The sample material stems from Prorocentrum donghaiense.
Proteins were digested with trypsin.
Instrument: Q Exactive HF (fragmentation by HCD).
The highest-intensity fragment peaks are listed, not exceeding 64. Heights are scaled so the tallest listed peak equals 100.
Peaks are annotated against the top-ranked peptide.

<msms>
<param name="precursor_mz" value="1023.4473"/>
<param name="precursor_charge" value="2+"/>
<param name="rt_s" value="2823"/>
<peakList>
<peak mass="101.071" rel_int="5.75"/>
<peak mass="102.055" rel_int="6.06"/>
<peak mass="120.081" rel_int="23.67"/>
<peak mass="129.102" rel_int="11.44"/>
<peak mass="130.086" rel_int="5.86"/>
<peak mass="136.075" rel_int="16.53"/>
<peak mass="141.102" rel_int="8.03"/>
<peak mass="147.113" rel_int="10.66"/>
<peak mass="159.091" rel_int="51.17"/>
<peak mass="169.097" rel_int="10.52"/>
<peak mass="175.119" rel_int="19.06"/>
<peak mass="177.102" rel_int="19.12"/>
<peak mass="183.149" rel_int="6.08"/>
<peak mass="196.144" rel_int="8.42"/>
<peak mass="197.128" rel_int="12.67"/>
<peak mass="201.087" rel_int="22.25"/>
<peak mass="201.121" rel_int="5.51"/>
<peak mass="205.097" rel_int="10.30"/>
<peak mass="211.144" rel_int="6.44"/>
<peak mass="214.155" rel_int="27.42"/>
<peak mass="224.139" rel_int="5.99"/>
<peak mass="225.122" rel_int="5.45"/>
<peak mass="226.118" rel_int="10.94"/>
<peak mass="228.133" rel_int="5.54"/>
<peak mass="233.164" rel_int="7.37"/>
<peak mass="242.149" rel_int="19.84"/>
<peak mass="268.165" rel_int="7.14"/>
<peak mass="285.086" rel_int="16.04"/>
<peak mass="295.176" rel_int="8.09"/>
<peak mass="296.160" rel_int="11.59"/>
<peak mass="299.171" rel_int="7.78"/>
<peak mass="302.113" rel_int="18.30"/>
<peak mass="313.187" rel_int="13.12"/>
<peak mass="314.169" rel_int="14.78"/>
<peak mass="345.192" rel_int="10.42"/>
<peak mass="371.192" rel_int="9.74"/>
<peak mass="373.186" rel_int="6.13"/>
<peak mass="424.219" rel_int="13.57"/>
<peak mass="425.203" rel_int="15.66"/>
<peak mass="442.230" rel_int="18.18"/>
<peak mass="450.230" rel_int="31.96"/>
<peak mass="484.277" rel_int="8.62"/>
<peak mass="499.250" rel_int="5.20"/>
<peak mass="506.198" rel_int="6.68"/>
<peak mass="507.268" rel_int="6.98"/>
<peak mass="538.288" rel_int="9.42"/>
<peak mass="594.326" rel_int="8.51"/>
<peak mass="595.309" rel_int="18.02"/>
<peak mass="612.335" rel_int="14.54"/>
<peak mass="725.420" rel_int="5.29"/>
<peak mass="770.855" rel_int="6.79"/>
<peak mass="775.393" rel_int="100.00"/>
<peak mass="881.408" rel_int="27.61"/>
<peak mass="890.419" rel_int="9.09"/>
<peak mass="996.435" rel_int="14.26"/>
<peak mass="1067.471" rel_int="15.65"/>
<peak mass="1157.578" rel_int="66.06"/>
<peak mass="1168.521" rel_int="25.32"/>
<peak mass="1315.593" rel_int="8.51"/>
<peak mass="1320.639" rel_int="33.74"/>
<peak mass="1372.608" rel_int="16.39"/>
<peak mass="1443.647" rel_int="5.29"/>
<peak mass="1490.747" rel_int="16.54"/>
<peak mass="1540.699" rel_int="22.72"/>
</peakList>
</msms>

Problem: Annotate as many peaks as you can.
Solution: 175.119 y1; 507.268 y4; 881.408 y8; 996.435 y9; 1067.471 y10; 1168.521 y11; 1315.593 y12; 1372.608 y13; 1443.647 y14; 1540.699 y15; 770.855 y15²⁺; 205.097 b2; 506.198 b4; 177.102 a2; 226.118 int PAG; 373.186 int PAGF; 102.055 immonium E; 120.081 immonium F; 159.091 immonium W

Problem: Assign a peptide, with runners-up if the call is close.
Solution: GFWDPAGFTADGSTENFAR
Estimated confidence: 0.99

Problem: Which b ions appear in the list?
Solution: b2 and b4.

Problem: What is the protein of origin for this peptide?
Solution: Uncharacterized protein (PCOR1329_LOCUS16203, A0ABN9R5W7, Prorocentrum cordatum), residues 114 to 132 (not unique: other genes encoding it, 22).